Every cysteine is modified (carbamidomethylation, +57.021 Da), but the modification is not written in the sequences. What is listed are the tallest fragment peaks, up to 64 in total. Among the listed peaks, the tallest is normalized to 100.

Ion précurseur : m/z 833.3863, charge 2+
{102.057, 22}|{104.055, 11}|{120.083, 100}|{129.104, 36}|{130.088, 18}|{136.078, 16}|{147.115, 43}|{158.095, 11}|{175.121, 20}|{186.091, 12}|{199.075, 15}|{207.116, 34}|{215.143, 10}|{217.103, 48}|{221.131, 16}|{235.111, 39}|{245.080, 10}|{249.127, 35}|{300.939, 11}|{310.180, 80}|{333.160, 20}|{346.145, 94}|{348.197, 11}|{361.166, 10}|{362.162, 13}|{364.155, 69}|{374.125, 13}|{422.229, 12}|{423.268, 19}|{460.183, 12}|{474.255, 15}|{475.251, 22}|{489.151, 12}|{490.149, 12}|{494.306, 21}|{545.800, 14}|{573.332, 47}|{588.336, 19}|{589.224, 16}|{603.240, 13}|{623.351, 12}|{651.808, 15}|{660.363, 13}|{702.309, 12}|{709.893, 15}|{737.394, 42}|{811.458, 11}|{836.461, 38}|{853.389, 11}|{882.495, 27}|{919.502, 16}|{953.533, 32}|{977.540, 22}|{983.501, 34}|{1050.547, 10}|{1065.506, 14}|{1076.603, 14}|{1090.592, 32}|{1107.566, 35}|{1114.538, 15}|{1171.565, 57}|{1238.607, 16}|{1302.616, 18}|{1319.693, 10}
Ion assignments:
ion	m/z
immonium F	120.083
b3-H2O	346.145
y2	310.180
b3	364.155
y10	1171.565
b2-H2O	217.103
y1	147.115
y6	737.394
b2	235.111
y7	836.461
y1-H2O	129.104
y10-CH4SO	1107.566
a2	207.116
y8	983.501
immonium E	102.057
y4	494.306
y3	423.268
y11	1302.616
y1-NH3	130.088
y8-CH4SO	919.502
immonium Y	136.078
y11-CH4SO	1238.607
y9	1114.538
y11^2	651.808
y5	623.351
internal AIY	348.197
immonium M	104.055
y9-CH4SO	1050.547
Leading candidate: FSEMGMM[Oxidation]VNEAIYK
Chance of being right: 90%
PTMs: oxidation on M7 | Monoisotopic mass: 1664.7248 Da | Error: +19.9 ppm | Explained intensity: 62% | Cleavages seen: 12 of 13 | Residues whose order the peaks leave open: F1-S2

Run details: Sample details: material: bacterial cells; medium: meat simulation medium; time: exponential growth phase. The digesting enzyme was trypsin. Instrument: Q Exactive HF-X; fragmentation: HCD.